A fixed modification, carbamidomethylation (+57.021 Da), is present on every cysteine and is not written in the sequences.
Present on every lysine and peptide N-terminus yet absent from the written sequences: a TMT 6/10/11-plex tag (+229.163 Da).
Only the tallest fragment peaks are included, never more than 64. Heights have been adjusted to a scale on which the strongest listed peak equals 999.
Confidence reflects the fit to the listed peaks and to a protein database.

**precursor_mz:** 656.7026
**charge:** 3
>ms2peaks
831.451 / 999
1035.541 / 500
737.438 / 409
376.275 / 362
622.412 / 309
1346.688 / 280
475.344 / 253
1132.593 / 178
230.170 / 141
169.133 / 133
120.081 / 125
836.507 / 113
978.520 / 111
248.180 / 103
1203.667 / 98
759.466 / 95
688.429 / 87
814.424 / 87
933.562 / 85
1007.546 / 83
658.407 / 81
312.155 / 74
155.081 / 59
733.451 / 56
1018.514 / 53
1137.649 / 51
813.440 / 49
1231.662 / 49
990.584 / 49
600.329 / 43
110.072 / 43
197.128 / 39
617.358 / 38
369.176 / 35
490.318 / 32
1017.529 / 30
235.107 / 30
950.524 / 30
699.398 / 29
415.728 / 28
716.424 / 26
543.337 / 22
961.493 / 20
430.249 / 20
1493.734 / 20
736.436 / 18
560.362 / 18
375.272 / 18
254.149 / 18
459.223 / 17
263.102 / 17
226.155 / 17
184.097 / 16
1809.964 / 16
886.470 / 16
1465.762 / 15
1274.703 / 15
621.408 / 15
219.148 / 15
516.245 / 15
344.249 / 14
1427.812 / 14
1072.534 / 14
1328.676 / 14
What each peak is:
mz,ion
120.081,immonium F
155.081,internal GP
169.133,internal PV-28
197.128,internal PV
230.170,cleaved tag
235.107,internal DF-28
254.149,internal GPV
263.102,internal DF
312.155,internal PVD
369.176,internal GPVD
376.275,y1
459.223,internal PVDF
475.344,y2
600.329,b4-17
617.358,b4
622.412,y3
688.429,a5
699.398,b5-17
716.424,b5
737.438,y4
813.440,b6-18
814.424,b6-17
831.451,b6
836.507,y5
933.562,y6
950.524,a7
961.493,b7-17
978.520,b7
990.584,y7
1007.546,a8
1017.529,b8-18
1018.514,b8-17
1035.541,b8
1132.593,b9
1137.649,y8
1203.667,a10
1231.662,b10
1328.676,b11-18
1346.688,b11
Top candidate: RSSGVDFGPVDFVK (prob. 0.99)
Monoisotopic mass: 1967.0882 Da
Explained intensity: 87%
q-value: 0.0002
Precursor neutral mass: 1967.086 Da

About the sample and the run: Taxonomy: Staphylococcus aureus. Two-dimensional thermal proteome profiling (temperature and ticagrelor concentration) was used to find proteins whose stability or abundance changes when Staphylococcus aureus lysate or live cells are exposed to the antiplatelet drug ticagrelor. This was part of a study of drug combinations in Gram-positive bacteria, where ticagrelor synergised with cationic antibiotics. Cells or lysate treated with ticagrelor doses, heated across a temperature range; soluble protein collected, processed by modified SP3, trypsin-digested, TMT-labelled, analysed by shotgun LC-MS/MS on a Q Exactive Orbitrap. Protease used: trypsin. The instrument in this experiment was Q Exactive.